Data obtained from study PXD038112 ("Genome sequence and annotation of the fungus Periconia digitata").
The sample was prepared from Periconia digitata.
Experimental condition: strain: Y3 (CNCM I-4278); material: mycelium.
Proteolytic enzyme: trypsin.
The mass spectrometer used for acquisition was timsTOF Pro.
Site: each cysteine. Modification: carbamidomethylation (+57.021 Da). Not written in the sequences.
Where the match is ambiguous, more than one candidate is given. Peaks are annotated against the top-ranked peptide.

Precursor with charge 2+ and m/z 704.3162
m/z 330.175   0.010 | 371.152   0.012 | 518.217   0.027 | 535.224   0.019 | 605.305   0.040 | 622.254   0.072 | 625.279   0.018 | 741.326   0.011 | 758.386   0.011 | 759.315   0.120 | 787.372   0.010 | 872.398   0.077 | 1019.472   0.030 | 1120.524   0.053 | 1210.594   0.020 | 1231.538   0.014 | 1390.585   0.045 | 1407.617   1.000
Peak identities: 535.224 [y4], 622.254 [y5], 759.315 [y6], 872.398 [y7], 1019.472 [y8], 1120.524 [y9], 625.279 [y10(2+)], 1231.538 [y10-H2O], 371.152 [b4-H2O], 518.217 [b5-H2O], 1407.617 [p]
Matches:
  SAETFLHSNMDR [99%]
Mods: none
Chemical formula: C58H90N18O21S
Precursor mass error: -5.0 ppm
Bond coverage: 7 of 11
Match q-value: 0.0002
From protein: Cytochrome P450 monooxygenase (PDIGIT_LOCUS10298, A0A9W4XMA5)
Protein positions: 147-158
Taxon: Periconia digitata
Neutral mass: 1406.618 Da
Order not fixed by the main ion series: S1-A2, N9-R12